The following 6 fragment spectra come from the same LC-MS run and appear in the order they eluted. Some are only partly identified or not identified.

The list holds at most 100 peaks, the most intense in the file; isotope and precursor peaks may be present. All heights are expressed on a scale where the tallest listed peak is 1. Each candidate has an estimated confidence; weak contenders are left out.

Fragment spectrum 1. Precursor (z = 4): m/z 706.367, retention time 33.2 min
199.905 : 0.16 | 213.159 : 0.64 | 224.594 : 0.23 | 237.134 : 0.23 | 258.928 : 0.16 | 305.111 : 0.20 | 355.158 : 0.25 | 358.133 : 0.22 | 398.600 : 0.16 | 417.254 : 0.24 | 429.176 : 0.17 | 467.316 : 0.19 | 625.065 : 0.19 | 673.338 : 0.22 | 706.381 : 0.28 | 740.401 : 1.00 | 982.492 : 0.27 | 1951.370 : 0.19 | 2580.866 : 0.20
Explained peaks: 417.25 = y3+ +NKR | 740.40 = y6+ +PPE | 982.49 = y8+ +QN | 358.13 = b5+
Interpretation: GGGDAIAGGATATNPTIATLQQNPPENKR picked at isotope +2
Probability correct: 55%
Runners-up: other (45%)
Measured neutral mass: 2821.439 Da (M+2 peak)

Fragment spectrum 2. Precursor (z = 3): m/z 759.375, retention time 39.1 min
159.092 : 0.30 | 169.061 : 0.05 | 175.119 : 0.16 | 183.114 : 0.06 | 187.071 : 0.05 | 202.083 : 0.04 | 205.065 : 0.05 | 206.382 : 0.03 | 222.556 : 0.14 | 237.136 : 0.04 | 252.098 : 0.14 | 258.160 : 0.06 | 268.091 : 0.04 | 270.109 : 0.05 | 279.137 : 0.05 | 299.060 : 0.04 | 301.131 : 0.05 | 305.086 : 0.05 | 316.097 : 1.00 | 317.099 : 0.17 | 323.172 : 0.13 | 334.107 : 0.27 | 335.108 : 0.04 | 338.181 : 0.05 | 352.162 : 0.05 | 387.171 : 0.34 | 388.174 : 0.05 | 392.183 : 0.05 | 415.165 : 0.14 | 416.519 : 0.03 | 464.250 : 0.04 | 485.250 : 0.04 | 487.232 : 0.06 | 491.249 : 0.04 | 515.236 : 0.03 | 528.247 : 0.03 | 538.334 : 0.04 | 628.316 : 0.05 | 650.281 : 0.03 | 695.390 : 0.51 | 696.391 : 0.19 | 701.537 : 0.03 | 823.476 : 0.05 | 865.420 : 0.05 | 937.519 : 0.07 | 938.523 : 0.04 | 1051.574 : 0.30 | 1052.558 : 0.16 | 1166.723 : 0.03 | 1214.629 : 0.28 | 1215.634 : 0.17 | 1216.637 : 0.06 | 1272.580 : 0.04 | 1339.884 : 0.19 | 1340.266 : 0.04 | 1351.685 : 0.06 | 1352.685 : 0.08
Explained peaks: 175.12 = y1+ +R | 338.18 = y2+ +Y | 485.25 = y3+ +F | 695.39 = y5+ +PL | 823.48 = y6+ +K | 937.52 = y7+ +N | 1051.57 = y8+ +N | 1214.63 = y9+ +Y | 1351.69 = y10+ +H | 187.07 = b2+ +EG | 334.11 = b3+ +M(ox) | 169.06 = b2-H2O+ | 270.11 = b3-CH4SO+ | 316.10 = b3-H2O+ | 415.17 = b4-H2O+ | 528.25 = b5-H2O+ | 205.07 = GM(ox) internal | 237.14 = VH internal | 301.13 = HY internal | 352.16 = DVH internal | 392.18 = LYD internal | 491.25 = VLYD internal | 317.10 = b3-H2O+ M+1 | 335.11 = b3+ M+1 | 696.39 = y5+ M+1 | 938.52 = y7+ M+1 | 1215.63 = y9+ M+1 | 1216.64 = y9+ M+2 | 1352.69 = y10+ M+1
Interpretation: EGM(ox)VLYDVHYNNKPLFYR picked at isotope +2
Probability correct: 98%
Runners-up: n/a
Backbone bonds with an ion: 11 of 17
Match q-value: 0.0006
Measured neutral mass: 2275.103 Da (M+2 peak)

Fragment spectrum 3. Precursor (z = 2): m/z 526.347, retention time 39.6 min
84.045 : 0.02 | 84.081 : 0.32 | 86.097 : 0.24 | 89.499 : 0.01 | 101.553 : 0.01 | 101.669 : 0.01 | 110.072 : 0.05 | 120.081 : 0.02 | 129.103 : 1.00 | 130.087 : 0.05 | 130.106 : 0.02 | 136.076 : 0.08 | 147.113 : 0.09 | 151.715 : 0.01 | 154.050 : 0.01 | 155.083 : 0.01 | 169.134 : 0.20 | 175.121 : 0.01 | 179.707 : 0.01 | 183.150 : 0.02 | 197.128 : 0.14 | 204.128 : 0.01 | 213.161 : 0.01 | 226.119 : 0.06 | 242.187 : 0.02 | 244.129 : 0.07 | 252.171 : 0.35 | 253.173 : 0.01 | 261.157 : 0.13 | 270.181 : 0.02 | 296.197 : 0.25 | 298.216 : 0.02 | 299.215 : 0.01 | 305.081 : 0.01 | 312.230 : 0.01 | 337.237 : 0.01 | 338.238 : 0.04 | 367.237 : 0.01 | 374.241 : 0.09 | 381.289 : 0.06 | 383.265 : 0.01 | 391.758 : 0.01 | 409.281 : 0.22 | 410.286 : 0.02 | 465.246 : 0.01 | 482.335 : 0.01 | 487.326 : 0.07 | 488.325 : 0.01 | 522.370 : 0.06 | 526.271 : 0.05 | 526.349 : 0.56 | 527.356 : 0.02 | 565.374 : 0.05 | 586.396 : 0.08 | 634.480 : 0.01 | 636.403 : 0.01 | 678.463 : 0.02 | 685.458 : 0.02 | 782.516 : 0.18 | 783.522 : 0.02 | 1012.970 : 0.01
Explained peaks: 147.11 = y1+ +K | 261.16 = y2+ +N | 374.24 = y3+ +I | 487.33 = y4+ +I | 586.40 = y5+ +V | 685.46 = y6+ +V | 782.52 = y7+ +P | 391.76 = y7++ | 270.18 = b2+ +(fo)-IK | 367.24 = b3+ +P | 565.37 = b5+ +VV | 678.46 = b6+ +I | 129.10 = y1-H2O+ | 130.09 = y1-NH3+ | 244.13 = y2-NH3+ | 252.17 = b2-H2O+ | 242.19 = a2+ | 526.35 = parent++ | 296.20 = PVV internal | 312.23 = VVI internal | 409.28 = PVVI internal | 522.37 = PVVII internal | 84.08 = Imm-K-NH3 | 86.10 = Imm-L/I | 130.11 = y1-H2O+ M+1 | 253.17 = b2-H2O+ M+1 | 410.29 = PVVI internal M+1 | 488.33 = y4+ M+1 | 783.52 = y7+ M+1
Interpretation: (fo)-IKPVVIINK
Probability correct: 90%
Runners-up: n/a
Backbone bonds with an ion: 7 of 8
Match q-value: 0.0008
Measured neutral mass: 1050.679 Da

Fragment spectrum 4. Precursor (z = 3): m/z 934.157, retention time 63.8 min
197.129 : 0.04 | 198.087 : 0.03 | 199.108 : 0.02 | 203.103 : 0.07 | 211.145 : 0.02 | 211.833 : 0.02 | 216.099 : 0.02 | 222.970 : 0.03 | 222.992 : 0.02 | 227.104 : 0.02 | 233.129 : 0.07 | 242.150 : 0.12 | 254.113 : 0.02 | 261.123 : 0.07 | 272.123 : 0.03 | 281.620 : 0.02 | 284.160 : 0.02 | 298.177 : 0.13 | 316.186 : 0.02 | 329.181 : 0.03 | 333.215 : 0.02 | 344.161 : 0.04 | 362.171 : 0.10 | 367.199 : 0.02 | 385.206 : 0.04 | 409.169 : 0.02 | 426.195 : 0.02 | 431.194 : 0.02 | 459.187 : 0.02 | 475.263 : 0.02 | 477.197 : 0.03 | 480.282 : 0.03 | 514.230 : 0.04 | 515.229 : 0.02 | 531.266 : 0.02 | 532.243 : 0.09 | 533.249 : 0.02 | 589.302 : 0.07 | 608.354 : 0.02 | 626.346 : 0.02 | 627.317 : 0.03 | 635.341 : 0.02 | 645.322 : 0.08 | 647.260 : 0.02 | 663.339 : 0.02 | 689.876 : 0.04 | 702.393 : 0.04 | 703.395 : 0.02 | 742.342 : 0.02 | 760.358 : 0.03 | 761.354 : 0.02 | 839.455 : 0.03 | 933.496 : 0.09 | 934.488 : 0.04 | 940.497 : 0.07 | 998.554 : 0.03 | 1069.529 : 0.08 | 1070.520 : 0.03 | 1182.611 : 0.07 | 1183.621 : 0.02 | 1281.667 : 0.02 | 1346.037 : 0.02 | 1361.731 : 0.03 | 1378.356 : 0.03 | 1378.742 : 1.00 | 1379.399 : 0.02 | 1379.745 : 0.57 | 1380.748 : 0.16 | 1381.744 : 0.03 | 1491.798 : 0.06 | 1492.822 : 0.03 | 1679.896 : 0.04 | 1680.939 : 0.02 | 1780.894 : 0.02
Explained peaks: 475.26 = y4+ | 589.30 = y5+ +N | 702.39 = y6+ +L | 839.46 = y7+ +H | 940.50 = y8+ +T | 1069.53 = y9+ +E | 1182.61 = y10+ +L | 1281.67 = y11+ +V | 1378.74 = y12+ +P | 689.88 = y12++ | 1491.80 = y13+ +I | 1679.90 = y15+ +ST | 203.10 = b2+ +TT | 316.19 = b3+ +L | 1361.73 = y12-NH3+ | 298.18 = b3-H2O+ | 626.35 = b6-H2O+ | 197.13 = PV internal | 198.09 = QS-H2O internal | 211.15 = IP internal | 216.10 = QS internal | 233.13 = PY-CO internal | 242.15 = LQ internal | 261.12 = PY internal | 329.18 = LQS internal | 344.16 = PYT-H2O internal | 362.17 = PYT internal | 477.20 = DPYT internal | 663.34 = PYTSTI internal | 703.40 = y6+ M+1 | 1183.62 = y10+ M+1 | 1379.75 = y12+ M+1 | 1380.75 = y12+ M+2 | 1381.74 = y12+ M+3
Interpretation: TTLQSLDPYTSTIPVLETHLNAQTR picked at isotope +1
Probability correct: 98%
Runners-up: n/a
Backbone bonds with an ion: 13 of 24
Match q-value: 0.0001
Measured neutral mass: 2799.449 Da (M+1 peak)

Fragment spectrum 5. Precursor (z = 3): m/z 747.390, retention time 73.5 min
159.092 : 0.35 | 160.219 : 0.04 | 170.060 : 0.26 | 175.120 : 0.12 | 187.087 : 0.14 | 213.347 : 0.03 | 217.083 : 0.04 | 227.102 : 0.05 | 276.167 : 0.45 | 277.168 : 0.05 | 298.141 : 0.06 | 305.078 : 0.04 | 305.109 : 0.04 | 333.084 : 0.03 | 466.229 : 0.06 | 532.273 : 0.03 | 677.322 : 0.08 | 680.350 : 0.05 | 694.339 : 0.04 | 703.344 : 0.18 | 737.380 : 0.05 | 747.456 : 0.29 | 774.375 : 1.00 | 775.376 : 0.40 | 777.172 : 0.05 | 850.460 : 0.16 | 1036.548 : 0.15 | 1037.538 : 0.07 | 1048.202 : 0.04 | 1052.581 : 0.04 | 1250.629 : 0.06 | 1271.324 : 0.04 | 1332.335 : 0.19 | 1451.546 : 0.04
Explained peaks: 175.12 = y1+ +R | 276.17 = y2+ +T | 677.32 = y7+ | 774.38 = y8+ +P | 680.35 = b7+ | 737.38 = b8+ +G | 850.46 = b9+ +L | 1036.55 = b10+ +W | 1250.63 = b12+ +VD | 217.08 = DT internal | 466.23 = PDGPV internal | 159.09 = Imm-W | 277.17 = y2+ M+1 | 775.38 = y8+ M+1
Interpretation: LPDGPVTGLWVDTLPGAGTDTR picked at isotope +2
Probability correct: 90%
Runners-up: n/a
Backbone bonds with an ion: 9 of 21
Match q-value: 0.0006
Measured neutral mass: 2239.148 Da (M+2 peak)

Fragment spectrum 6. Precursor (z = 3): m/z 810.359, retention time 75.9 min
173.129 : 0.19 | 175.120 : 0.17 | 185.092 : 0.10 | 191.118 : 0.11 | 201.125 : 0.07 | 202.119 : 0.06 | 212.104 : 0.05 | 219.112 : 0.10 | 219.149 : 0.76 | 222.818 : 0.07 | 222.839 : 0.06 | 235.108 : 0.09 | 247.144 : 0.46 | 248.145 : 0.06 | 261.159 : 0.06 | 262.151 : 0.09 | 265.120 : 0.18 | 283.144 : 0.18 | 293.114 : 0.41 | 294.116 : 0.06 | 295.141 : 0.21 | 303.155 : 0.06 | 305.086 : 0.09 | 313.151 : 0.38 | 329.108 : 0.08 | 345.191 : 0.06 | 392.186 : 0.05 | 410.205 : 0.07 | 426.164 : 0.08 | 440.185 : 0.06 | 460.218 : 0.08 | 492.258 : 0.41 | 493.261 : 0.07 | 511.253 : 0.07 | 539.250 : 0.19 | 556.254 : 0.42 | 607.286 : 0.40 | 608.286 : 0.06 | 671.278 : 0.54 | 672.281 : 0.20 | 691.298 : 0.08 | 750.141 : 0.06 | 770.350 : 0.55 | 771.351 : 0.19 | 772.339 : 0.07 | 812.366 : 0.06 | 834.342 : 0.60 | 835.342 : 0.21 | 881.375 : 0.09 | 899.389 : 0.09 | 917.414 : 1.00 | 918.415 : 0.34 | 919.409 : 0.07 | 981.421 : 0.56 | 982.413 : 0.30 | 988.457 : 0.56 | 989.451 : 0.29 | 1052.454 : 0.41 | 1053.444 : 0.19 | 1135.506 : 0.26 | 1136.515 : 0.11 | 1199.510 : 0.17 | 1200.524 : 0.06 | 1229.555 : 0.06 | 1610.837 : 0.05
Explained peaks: 175.12 = y1+ +R | 262.15 = y2+ +S | 556.25 = y4+ +FM(ox) | 671.28 = y5+ +D | 834.34 = y6+ +Y | 981.42 = y7+ +F | 1052.45 = y8+ +A | 1199.51 = y9+ +F | 247.14 = b2+ +FV | 410.21 = b3+ +Y | 539.25 = b4+ +E | 917.41 = b8+ | 1229.56 = b11+ +PSQ | 345.19 = y3-CH4SO+ | 492.26 = y4-CH4SO+ | 607.29 = y5-CH4SO+ | 770.35 = y6-CH4SO+ | 988.46 = y8-CH4SO+ | 812.37 = b7-H2O+ | 899.39 = b8-H2O+ | 219.15 = a2+ | 511.25 = a4+ | 185.09 = SP internal | 191.12 = FA-CO internal | 219.11 = FA internal | 265.12 = YE-CO internal | 293.11 = YE internal | 295.14 = PSQ-H2O internal | 313.15 = PSQ internal | 426.16 = FYD internal | 440.19 = YEF internal | 460.22 = PSQF internal | 248.15 = b2+ M+1 | 294.12 = YE internal M+1 | 493.26 = y4-CH4SO+ M+1 | 608.29 = y5-CH4SO+ M+1 | 672.28 = y5+ M+1 | 771.35 = y6-CH4SO+ M+1 | 835.34 = y6+ M+1 | 918.42 = b8+ M+1 | 1200.52 = y9+ M+1
Interpretation: FVYEFGSSPSQFAFYDFM(ox)SR picked at isotope +1
Probability correct: 95%
Runners-up: n/a
Backbone bonds with an ion: 12 of 19
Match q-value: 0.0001
Measured neutral mass: 2428.055 Da (M+1 peak)

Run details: The sample was prepared from Sordaria macrospora. Experimental condition: genotype: wild type; medium: SWG medium. The proteins were cleaved with trypsin. For these measurements the instrument was Q Exactive HF and fragmentation was done by HCD.